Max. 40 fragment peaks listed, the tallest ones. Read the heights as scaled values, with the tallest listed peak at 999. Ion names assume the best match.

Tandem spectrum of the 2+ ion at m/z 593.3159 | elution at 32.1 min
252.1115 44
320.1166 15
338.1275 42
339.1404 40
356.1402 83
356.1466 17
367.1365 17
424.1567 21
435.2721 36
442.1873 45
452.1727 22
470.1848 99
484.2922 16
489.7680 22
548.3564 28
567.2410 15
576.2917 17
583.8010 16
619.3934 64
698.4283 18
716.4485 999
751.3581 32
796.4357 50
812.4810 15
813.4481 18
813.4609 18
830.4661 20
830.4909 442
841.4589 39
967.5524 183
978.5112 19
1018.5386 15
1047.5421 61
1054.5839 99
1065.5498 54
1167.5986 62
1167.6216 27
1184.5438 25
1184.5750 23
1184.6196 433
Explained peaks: y3 (435.2721), y4 (548.3564), y5 (619.3934), y6 (716.4485), y7 (830.4909), y8 (967.5524), y9 (1054.5839), b3 (356.1402), b4 (470.1848), b5 (567.2410), b7 (751.3581), y7-NH3 (813.4609), b3-H2O (338.1275), b4-H2O (452.1727), a4 (442.1873), internal HN (252.1115), internal SHN (339.1404)
Putative peptide: MSHNPAILFR, probability 95%
Molecular formula: C53H84N16O13S
Theoretical neutral mass: 1184.6124 Da
Share of listed intensity explained: 69%
Bonds covered: 7 of 9
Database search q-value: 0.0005
From protein: Dihydroorotase (D1632_04450, A0A3M7LFV7)
Order taken from the database: L8-R10

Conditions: The sample derives from Chryseobacterium nematophagum. Conditions of this sample: material: culture supernatant (secreted proteins); time: overnight culture; extract: TCA precipitation. Digestion was done with trypsin. Spectrometer: timsTOF HT.